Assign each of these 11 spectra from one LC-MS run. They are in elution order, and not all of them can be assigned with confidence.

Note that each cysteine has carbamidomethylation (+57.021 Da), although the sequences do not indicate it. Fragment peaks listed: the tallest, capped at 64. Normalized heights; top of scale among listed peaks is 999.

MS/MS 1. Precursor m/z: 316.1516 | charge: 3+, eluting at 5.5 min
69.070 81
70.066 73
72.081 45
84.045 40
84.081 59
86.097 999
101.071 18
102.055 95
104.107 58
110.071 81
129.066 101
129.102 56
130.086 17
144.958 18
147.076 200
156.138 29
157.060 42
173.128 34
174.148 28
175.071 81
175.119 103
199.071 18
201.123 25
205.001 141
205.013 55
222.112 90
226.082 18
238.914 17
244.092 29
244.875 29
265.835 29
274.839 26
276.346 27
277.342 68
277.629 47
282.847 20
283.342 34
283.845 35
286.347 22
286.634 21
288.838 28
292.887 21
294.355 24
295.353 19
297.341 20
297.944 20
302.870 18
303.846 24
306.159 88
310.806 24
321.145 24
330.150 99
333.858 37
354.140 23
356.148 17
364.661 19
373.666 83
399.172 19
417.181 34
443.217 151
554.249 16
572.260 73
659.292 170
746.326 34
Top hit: ISSSEHMR
Match confidence: 0.99
Peak labels:
69.070 81 ?
70.066 73 ?
72.081 45 ?
84.045 40 E-H2O immonium
84.081 59 ?
86.097 999 L/I immonium
101.071 18 ?
102.055 95 E immonium
104.107 58 ?
110.071 81 H immonium
129.066 101 ?
129.102 56 ?
130.086 17 ?
144.958 18 ?
147.076 200 int(SS-CO)
156.138 29 ?
157.060 42 int(SS-H2O)
173.128 34 a2
174.148 28 ?
175.071 81 int(SS)
175.119 103 y1
199.071 18 ?
201.123 25 b2
205.001 141 ?
205.013 55 ?
222.112 90 y3++
226.082 18 ?
238.914 17 ?
244.092 29 ?
244.875 29 ?
265.835 29 ?
274.839 26 ?
276.346 27 ?
277.342 68 ?
277.629 47 y4-H2O++
282.847 20 ?
283.342 34 ?
283.845 35 ?
286.347 22 ?
286.634 21 y4++
288.838 28 ?
292.887 21 ?
294.355 24 ?
295.353 19 ?
297.341 20 ?
297.944 20 ?
302.870 18 ?
303.846 24 ?
306.159 88 y2
310.806 24 ?
321.145 24 b6++
330.150 99 y5++
333.858 37 ?
354.140 23 int(SEH)
356.148 17 ?
364.661 19 y6-H2O++
373.666 83 y6++
399.172 19 ?
417.181 34 y7++
443.217 151 y3
554.249 16 y4-H2O
572.260 73 y4
659.292 170 y5
746.326 34 y6

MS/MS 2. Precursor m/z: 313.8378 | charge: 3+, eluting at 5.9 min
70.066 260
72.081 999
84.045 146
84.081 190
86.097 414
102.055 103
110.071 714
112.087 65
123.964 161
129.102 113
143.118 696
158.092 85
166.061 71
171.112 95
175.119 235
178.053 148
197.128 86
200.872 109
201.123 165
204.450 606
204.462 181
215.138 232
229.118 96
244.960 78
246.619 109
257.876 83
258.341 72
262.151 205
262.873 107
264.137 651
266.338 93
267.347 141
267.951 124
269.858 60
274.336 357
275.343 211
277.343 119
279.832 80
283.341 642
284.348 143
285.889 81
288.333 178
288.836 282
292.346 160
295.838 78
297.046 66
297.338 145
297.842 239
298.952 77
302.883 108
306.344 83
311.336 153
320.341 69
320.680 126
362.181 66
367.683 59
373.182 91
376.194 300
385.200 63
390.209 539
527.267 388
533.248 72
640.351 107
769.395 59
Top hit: AVELHQSR
Match confidence: 0.99
Peak labels:
70.066 260 ?
72.081 999 V immonium
84.045 146 E-H2O immonium
84.081 190 ?
86.097 414 L/I immonium
102.055 103 E immonium
110.071 714 H immonium
112.087 65 R-NH3 immonium
123.964 161 ?
129.102 113 ?
143.118 696 a2
158.092 85 y1-NH3
166.061 71 ?
171.112 95 b2
175.119 235 y1
178.053 148 ?
197.128 86 ?
200.872 109 ?
201.123 165 int(VE-CO)
204.450 606 ?
204.462 181 ?
215.138 232 ?
229.118 96 int(VE)
244.960 78 ?
246.619 109 ?
257.876 83 ?
258.341 72 ?
262.151 205 y2
262.873 107 ?
264.137 651 y4++
266.338 93 ?
267.347 141 ?
267.951 124 ?
269.858 60 ?
274.336 357 ?
275.343 211 ?
277.343 119 ?
279.832 80 ?
283.341 642 ?
284.348 143 ?
285.889 81 ?
288.333 178 ?
288.836 282 ?
292.346 160 ?
295.838 78 ?
297.046 66 ?
297.338 145 ?
297.842 239 ?
298.952 77 ?
302.883 108 ?
306.344 83 ?
311.336 153 ?
320.341 69 ?
320.680 126 y5++
362.181 66 ?
367.683 59 ?
373.182 91 y3-NH3
376.194 300 y6-H2O++
385.200 63 y6++
390.209 539 y3
527.267 388 y4
533.248 72 ?
640.351 107 y5
769.395 59 y6

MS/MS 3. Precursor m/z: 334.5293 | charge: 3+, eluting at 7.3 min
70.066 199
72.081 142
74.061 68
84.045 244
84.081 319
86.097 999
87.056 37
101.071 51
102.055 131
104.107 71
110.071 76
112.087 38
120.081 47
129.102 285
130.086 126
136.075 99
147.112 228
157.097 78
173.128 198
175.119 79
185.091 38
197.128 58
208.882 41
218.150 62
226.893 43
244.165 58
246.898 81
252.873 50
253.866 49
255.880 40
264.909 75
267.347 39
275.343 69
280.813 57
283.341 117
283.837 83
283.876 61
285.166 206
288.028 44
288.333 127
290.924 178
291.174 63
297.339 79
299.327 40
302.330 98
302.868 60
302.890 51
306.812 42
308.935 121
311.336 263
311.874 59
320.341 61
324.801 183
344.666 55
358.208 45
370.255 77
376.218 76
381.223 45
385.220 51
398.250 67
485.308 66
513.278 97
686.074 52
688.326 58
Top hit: RQIENTLK
Match confidence: 0.30
Alternatives: something else - 0.70
Peak labels:
70.066 199 ?
72.081 142 ?
74.061 68 y1++
84.045 244 E-H2O immonium
84.081 319 K-NH3 immonium
86.097 999 L/I immonium
87.056 37 N immonium
101.071 51 Q immonium
102.055 131 E immonium
104.107 71 ?
110.071 76 ?
112.087 38 R-NH3 immonium
120.081 47 ?
129.102 285 y1-H2O
130.086 126 y1-NH3
136.075 99 ?
147.112 228 y1
157.097 78 ?
173.128 198 ?
175.119 79 ?
185.091 38 ?
197.128 58 ?
208.882 41 ?
218.150 62 ?
226.893 43 ?
244.165 58 ?
246.898 81 ?
252.873 50 ?
253.866 49 ?
255.880 40 ?
264.909 75 ?
267.347 39 ?
275.343 69 ?
280.813 57 ?
283.341 117 ?
283.837 83 ?
283.876 61 ?
285.166 206 b2
288.028 44 ?
288.333 127 ?
290.924 178 ?
291.174 63 ?
297.339 79 ?
299.327 40 ?
302.330 98 ?
302.868 60 ?
302.890 51 ?
306.812 42 ?
308.935 121 ?
311.336 263 ?
311.874 59 ?
320.341 61 ?
324.801 183 ?
344.666 55 ?
358.208 45 ?
370.255 77 a3
376.218 76 ?
381.223 45 b3-NH3
385.220 51 ?
398.250 67 b3
485.308 66 ?
513.278 97 ?
686.074 52 ?
688.326 58 ?

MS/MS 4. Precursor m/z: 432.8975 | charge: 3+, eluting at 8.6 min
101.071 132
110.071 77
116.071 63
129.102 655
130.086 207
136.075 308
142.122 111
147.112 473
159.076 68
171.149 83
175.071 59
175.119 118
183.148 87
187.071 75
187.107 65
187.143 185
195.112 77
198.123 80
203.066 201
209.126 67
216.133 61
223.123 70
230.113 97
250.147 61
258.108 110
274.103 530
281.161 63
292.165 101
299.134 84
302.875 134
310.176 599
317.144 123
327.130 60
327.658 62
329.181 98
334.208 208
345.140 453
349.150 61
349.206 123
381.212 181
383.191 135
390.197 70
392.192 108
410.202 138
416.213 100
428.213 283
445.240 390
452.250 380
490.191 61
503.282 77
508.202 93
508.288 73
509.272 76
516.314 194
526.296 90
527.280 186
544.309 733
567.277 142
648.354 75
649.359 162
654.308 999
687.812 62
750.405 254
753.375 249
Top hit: KSTQVVSDAAYK
Match confidence: 0.99
Peak labels:
101.071 132 Q immonium
110.071 77 ?
116.071 63 ?
129.102 655 y1-H2O
130.086 207 y1-NH3
136.075 308 Y immonium
142.122 111 ?
147.112 473 y1
159.076 68 int(DA-CO)
171.149 83 ?
175.071 59 int(SD-CO)
175.119 118 ?
183.148 87 ?
187.071 75 int(DA)
187.107 65 int(VS)
187.143 185 ?
195.112 77 ?
198.123 80 b2-H2O
203.066 201 int(SD)
209.126 67 ?
216.133 61 b2
223.123 70 b4++
230.113 97 int(TQ)
250.147 61 ?
258.108 110 int(DAA)
274.103 530 int(SDA)
281.161 63 ?
292.165 101 y2-H2O
299.134 84 int(STQ-H2O)
302.875 134 ?
310.176 599 y2
317.144 123 int(STQ)
327.130 60 ?
327.658 62 y6++
329.181 98 int(TQV)
334.208 208 ?
345.140 453 int(SDAA)
349.150 61 ?
349.206 123 ?
381.212 181 y3
383.191 135 ?
390.197 70 y11+++
392.192 108 ?
410.202 138 ?
416.213 100 int(STQV)
428.213 283 b4-NH3
445.240 390 b4
452.250 380 y4
490.191 61 ?
503.282 77 ?
508.202 93 ?
508.288 73 ?
509.272 76 ?
516.314 194 a5
526.296 90 b5-H2O
527.280 186 b5-NH3
544.309 733 b5
567.277 142 y5
648.354 75 ?
649.359 162 ?
654.308 999 y6
687.812 62 ?
750.405 254 ?
753.375 249 y7

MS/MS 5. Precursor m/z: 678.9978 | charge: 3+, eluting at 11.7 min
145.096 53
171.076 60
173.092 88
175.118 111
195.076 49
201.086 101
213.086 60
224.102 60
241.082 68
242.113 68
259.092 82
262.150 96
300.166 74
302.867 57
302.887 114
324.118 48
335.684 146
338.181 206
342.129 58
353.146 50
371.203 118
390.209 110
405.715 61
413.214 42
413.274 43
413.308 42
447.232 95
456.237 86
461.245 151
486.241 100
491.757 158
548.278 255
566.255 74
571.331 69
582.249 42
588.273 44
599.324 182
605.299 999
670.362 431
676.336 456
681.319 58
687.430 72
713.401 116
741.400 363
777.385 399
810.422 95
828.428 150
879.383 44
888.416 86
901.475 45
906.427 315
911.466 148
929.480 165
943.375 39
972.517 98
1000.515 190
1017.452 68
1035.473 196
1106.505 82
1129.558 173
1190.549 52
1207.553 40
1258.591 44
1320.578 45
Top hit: RAGNSLAASTAEETAGSAQSR
Match confidence: 0.99
Peak labels:
145.096 53 int(TA-CO)
171.076 60 ?
173.092 88 int(TA)
175.118 111 y1
195.076 49 ?
201.086 101 int(AE)
213.086 60 ?
224.102 60 ?
241.082 68 int(EE-H2O)
242.113 68 ?
259.092 82 int(EE)
262.150 96 y2
300.166 74 b6++
302.867 57 ?
302.887 114 ?
324.118 48 ?
335.684 146 b7++
338.181 206 ?
342.129 58 ?
353.146 50 ?
371.203 118 b8++
390.209 110 y3
405.715 61 b9-H2O++
413.214 42 ?
413.274 43 ?
413.308 42 ?
447.232 95 ?
456.237 86 b10-H2O++
461.245 151 y4
486.241 100 b5
491.757 158 b11-H2O++
548.278 255 y5
566.255 74 ?
571.331 69 a6
582.249 42 ?
588.273 44 y6-NH3
599.324 182 b6
605.299 999 y6
670.362 431 b7
676.336 456 y7
681.319 58 ?
687.430 72 ?
713.401 116 a8
741.400 363 b8
777.385 399 y8
810.422 95 b9-H2O
828.428 150 b9
879.383 44 ?
888.416 86 y9-H2O
901.475 45 ?
906.427 315 y9
911.466 148 b10-H2O
929.480 165 b10
943.375 39 ?
972.517 98 a11
1000.515 190 b11
1017.452 68 y10-H2O
1035.473 196 y10
1106.505 82 y11
1129.558 173 b12
1190.549 52 ?
1207.553 40 y12
1258.591 44 b13
1320.578 45 ?

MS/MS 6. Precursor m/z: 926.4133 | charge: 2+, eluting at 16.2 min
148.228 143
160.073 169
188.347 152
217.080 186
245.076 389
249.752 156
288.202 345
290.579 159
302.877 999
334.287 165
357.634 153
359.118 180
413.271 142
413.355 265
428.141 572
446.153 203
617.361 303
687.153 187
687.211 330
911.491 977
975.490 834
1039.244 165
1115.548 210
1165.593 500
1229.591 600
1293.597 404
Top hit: DENSINGM(ox)PNM(ox)TVELR
Match confidence: 0.90
Peak labels:
148.228 143 ?
160.073 169 ?
188.347 152 ?
217.080 186 a2
245.076 389 b2
249.752 156 ?
288.202 345 y2
290.579 159 ?
302.877 999 ?
334.287 165 ?
357.634 153 ?
359.118 180 b3
413.271 142 ?
413.355 265 ?
428.141 572 b4-H2O
446.153 203 b4
617.361 303 y5
687.153 187 ?
687.211 330 ?
911.491 977 y8-CH4SO
975.490 834 y8
1039.244 165 ?
1115.548 210 y10-CH4SO
1165.593 500 ?
1229.591 600 y11-CH4SO
1293.597 404 y11

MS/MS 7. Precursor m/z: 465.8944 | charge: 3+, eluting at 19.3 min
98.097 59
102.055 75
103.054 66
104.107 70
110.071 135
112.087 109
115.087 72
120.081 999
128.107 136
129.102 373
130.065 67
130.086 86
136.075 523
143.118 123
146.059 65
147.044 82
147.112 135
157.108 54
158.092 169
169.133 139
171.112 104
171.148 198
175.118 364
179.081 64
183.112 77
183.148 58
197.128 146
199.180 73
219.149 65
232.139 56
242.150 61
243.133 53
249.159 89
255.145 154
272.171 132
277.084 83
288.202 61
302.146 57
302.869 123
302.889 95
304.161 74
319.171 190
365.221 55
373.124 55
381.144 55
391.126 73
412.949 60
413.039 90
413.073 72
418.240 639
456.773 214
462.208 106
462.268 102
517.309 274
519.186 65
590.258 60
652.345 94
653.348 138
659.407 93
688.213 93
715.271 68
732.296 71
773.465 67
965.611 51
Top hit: M(ox)ENAGVNFVVSGR
Match confidence: 0.99
Peak labels:
98.097 59 ?
102.055 75 E immonium
103.054 66 ?
104.107 70 ?
110.071 135 ?
112.087 109 R-NH3 immonium
115.087 72 ?
120.081 999 F immonium
128.107 136 ?
129.102 373 ?
130.065 67 ?
130.086 86 ?
136.075 523 ?
143.118 123 ?
146.059 65 ?
147.044 82 ?
147.112 135 ?
157.108 54 y1-H2O
158.092 169 y1-NH3
169.133 139 ?
171.112 104 ?
171.148 198 ?
175.118 364 y1
179.081 64 ?
183.112 77 ?
183.148 58 ?
197.128 146 ?
199.180 73 ?
219.149 65 ?
232.139 56 y2
242.150 61 ?
243.133 53 ?
249.159 89 ?
255.145 154 ?
272.171 132 ?
277.084 83 b2
288.202 61 ?
302.146 57 y3-NH3
302.869 123 ?
302.889 95 ?
304.161 74 ?
319.171 190 y3
365.221 55 ?
373.124 55 ?
381.144 55 ?
391.126 73 b3
412.949 60 ?
413.039 90 ?
413.073 72 ?
418.240 639 y4
456.773 214 ?
462.208 106 ?
462.268 102 ?
517.309 274 y5
519.186 65 b5
590.258 60 ?
652.345 94 ?
653.348 138 ?
659.407 93 ?
688.213 93 ?
715.271 68 b7-NH3
732.296 71 b7
773.465 67 ?
965.611 51 ?

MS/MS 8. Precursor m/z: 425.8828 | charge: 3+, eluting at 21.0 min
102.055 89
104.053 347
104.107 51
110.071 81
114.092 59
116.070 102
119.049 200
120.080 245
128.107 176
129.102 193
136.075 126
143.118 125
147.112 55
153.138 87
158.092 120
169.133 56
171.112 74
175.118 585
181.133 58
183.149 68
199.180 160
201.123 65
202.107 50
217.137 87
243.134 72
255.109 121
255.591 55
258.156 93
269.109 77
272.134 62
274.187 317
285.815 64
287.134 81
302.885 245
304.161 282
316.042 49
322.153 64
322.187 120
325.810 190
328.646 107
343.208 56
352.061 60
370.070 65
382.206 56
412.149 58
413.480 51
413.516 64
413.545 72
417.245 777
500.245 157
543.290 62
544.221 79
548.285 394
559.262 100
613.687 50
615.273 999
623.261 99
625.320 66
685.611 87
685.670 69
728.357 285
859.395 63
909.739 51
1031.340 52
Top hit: DRVEDLMLER
Match confidence: 0.99
Peak labels:
102.055 89 E immonium
104.053 347 M immonium
104.107 51 ?
110.071 81 ?
114.092 59 ?
116.070 102 ?
119.049 200 ?
120.080 245 ?
128.107 176 ?
129.102 193 ?
136.075 126 ?
143.118 125 ?
147.112 55 ?
153.138 87 ?
158.092 120 y1-NH3
169.133 56 ?
171.112 74 ?
175.118 585 y1
181.133 58 ?
183.149 68 ?
199.180 160 ?
201.123 65 ?
202.107 50 ?
217.137 87 ?
243.134 72 int(LE)
255.109 121 b2-NH3
255.591 55 ?
258.156 93 ?
269.109 77 ?
272.134 62 b2
274.187 317 ?
285.815 64 ?
287.134 81 y2-NH3
302.885 245 ?
304.161 282 y2
316.042 49 ?
322.153 64 ?
322.187 120 y5-H2O++
325.810 190 ?
328.646 107 ?
343.208 56 a3
352.061 60 ?
370.070 65 ?
382.206 56 ?
412.149 58 ?
413.480 51 ?
413.516 64 ?
413.545 72 ?
417.245 777 y3
500.245 157 b4
543.290 62 ?
544.221 79 ?
548.285 394 y4
559.262 100 ?
613.687 50 ?
615.273 999 b5
623.261 99 ?
625.320 66 ?
685.611 87 ?
685.670 69 ?
728.357 285 b6
859.395 63 b7
909.739 51 ?
1031.340 52 ?

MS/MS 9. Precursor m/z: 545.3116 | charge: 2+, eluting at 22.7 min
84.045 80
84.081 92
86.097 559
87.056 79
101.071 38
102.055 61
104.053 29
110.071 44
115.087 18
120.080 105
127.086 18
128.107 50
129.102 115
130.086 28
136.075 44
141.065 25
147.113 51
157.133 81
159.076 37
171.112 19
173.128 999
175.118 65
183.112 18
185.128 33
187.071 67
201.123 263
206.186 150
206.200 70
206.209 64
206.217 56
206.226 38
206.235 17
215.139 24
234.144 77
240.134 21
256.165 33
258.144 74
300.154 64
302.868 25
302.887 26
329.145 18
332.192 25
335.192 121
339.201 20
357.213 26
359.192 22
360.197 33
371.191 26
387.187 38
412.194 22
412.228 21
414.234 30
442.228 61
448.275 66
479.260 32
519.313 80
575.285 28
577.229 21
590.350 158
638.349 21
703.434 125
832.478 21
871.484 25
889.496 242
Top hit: SLGEIAALTSK
Match confidence: 0.99
Peak labels:
84.045 80 E-H2O immonium
84.081 92 K-NH3 immonium
86.097 559 L/I immonium
87.056 79 ?
101.071 38 ?
102.055 61 E immonium
104.053 29 ?
110.071 44 ?
115.087 18 ?
120.080 105 ?
127.086 18 ?
128.107 50 ?
129.102 115 y1-H2O
130.086 28 y1-NH3
136.075 44 ?
141.065 25 ?
147.113 51 y1
157.133 81 int(IA-CO)
159.076 37 int(GE-CO)
171.112 19 int(LG)
173.128 999 a2
175.118 65 ?
183.112 18 b2-H2O
185.128 33 int(IA)
187.071 67 int(GE)
201.123 263 b2
206.186 150 ?
206.200 70 ?
206.209 64 ?
206.217 56 ?
206.226 38 ?
206.235 17 ?
215.139 24 int(LT)
234.144 77 y2
240.134 21 b3-H2O
256.165 33 int(IAA)
258.144 74 b3
300.154 64 int(LGE)
302.868 25 ?
302.887 26 ?
329.145 18 ?
332.192 25 ?
335.192 121 y3
339.201 20 ?
357.213 26 int(AALT)
359.192 22 a4
360.197 33 ?
371.191 26 int(GEIA)
387.187 38 b4
412.194 22 ?
412.228 21 ?
414.234 30 ?
442.228 61 ?
448.275 66 y4
479.260 32 ?
519.313 80 y5
575.285 28 ?
577.229 21 ?
590.350 158 y6
638.349 21 ?
703.434 125 y7
832.478 21 y8
871.484 25 y9-H2O
889.496 242 y9

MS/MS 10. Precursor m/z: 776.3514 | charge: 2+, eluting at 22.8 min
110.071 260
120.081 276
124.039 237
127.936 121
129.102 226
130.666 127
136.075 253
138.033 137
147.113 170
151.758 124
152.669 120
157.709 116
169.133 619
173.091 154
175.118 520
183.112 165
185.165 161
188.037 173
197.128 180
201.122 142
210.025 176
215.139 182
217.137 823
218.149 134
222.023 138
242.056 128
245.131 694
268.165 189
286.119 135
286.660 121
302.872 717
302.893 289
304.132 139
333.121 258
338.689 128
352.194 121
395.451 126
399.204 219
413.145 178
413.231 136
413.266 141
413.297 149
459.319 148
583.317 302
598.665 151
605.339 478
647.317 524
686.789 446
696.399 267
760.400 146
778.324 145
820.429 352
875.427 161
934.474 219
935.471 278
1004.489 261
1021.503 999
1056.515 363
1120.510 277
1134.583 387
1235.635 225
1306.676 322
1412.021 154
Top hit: GM(ox)QVNMDIPDM(ox)LR
Match confidence: 0.90
Peak labels:
110.071 260 ?
120.081 276 ?
124.039 237 ?
127.936 121 ?
129.102 226 ?
130.666 127 ?
136.075 253 ?
138.033 137 ?
147.113 170 ?
151.758 124 ?
152.669 120 ?
157.709 116 ?
169.133 619 ?
173.091 154 ?
175.118 520 y1
183.112 165 ?
185.165 161 ?
188.037 173 ?
197.128 180 ?
201.122 142 ?
210.025 176 ?
215.139 182 ?
217.137 823 ?
218.149 134 ?
222.023 138 ?
242.056 128 ?
245.131 694 ?
268.165 189 ?
286.119 135 ?
286.660 121 ?
302.872 717 ?
302.893 289 ?
304.132 139 ?
333.121 258 b3
338.689 128 ?
352.194 121 ?
395.451 126 ?
399.204 219 ?
413.145 178 ?
413.231 136 ?
413.266 141 ?
413.297 149 ?
459.319 148 ?
583.317 302 y5-CH4SO
598.665 151 ?
605.339 478 ?
647.317 524 y5
686.789 446 ?
696.399 267 y6-CH4SO
760.400 146 y6
778.324 145 ?
820.429 352 ?
875.427 161 y7
934.474 219 ?
935.471 278 ?
1004.489 261 ?
1021.503 999 ?
1056.515 363 y9-CH4SO
1120.510 277 y9
1134.583 387 ?
1235.635 225 ?
1306.676 322 ?
1412.021 154 ?
Probably mixed in: LMATLSNTNPSFVR (2+), giving b2 245.13, y5 605.34, y7 820.43, y8 934.47, y9 1021.50, y10 1134.58, y11 1235.64, y12 1306.68

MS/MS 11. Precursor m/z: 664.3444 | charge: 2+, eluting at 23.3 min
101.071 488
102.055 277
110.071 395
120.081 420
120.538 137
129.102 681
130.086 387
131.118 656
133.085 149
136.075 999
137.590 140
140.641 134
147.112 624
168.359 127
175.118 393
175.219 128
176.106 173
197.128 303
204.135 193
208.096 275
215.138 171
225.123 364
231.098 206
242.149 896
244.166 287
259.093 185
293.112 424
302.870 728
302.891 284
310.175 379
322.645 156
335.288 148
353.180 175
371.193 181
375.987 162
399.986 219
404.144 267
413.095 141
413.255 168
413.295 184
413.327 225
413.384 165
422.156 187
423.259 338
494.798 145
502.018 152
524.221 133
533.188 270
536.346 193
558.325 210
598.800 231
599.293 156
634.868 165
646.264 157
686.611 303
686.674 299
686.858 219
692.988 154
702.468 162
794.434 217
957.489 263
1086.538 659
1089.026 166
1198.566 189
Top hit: IQEYEEILYK
Match confidence: 0.99
Peak labels:
101.071 488 Q immonium
102.055 277 E immonium
110.071 395 ?
120.081 420 ?
120.538 137 ?
129.102 681 y1-H2O
130.086 387 y1-NH3
131.118 656 ?
133.085 149 ?
136.075 999 Y immonium
137.590 140 ?
140.641 134 ?
147.112 624 y1
168.359 127 ?
175.118 393 ?
175.219 128 ?
176.106 173 ?
197.128 303 ?
204.135 193 ?
208.096 275 ?
215.138 171 ?
225.123 364 b2-NH3
231.098 206 ?
242.149 896 b2
244.166 287 ?
259.093 185 ?
293.112 424 ?
302.870 728 ?
302.891 284 ?
310.175 379 y2
322.645 156 ?
335.288 148 ?
353.180 175 b3-H2O
371.193 181 b3
375.987 162 ?
399.986 219 ?
404.144 267 int(EYE-H2O)
413.095 141 ?
413.255 168 ?
413.295 184 ?
413.327 225 ?
413.384 165 ?
422.156 187 int(EYE)
423.259 338 y3
494.798 145 ?
502.018 152 ?
524.221 133 ?
533.188 270 ?
536.346 193 y4
558.325 210 ?
598.800 231 y9-H2O++
599.293 156 ?
634.868 165 ?
646.264 157 b5-NH3
686.611 303 ?
686.674 299 ?
686.858 219 ?
692.988 154 ?
702.468 162 ?
794.434 217 y6
957.489 263 y7
1086.538 659 y8
1089.026 166 ?
1198.566 189 ?

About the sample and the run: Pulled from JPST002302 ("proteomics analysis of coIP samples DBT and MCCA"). Biological source: Mus musculus. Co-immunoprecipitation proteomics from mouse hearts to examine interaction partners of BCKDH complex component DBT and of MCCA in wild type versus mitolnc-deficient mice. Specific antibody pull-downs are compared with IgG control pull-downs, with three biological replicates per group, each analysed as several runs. Experimental condition: treatment: IgG control pull-down. Digestion was done with trypsin. Acquisition: HCD on Q Exactive.